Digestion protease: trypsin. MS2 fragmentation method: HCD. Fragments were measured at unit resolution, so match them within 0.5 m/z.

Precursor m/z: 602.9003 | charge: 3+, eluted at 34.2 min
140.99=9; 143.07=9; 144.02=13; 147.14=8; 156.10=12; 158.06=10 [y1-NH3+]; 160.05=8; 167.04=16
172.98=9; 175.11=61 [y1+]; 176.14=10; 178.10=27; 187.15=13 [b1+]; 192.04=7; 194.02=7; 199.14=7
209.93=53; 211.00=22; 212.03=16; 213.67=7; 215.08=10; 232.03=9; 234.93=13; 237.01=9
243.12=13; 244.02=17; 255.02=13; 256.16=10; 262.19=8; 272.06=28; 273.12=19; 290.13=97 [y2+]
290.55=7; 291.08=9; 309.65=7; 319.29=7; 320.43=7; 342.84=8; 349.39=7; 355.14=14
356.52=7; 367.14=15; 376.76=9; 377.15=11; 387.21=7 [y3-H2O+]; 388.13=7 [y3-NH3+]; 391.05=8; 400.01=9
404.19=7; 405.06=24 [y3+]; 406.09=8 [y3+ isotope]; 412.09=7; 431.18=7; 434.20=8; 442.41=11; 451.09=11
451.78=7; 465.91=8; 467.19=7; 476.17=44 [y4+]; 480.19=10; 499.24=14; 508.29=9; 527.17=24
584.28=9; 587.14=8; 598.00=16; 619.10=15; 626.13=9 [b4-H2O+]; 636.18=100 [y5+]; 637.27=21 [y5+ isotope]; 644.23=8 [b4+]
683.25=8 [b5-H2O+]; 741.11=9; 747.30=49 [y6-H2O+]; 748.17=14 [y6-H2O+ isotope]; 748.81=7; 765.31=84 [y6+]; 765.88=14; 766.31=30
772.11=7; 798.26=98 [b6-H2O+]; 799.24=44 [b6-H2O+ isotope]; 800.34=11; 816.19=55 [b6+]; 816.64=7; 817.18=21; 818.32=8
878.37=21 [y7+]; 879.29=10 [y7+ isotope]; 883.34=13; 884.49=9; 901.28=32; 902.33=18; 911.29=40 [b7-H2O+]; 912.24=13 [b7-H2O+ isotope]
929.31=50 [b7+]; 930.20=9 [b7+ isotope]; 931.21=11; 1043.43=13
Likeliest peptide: [Carbamidomethyl]-EC[Carbamidomethyl]C[Carbamidomethyl]HGDLLEC[Carbamidomethyl]ADDR, probability 0.70
Measured neutral mass: 1805.679 Da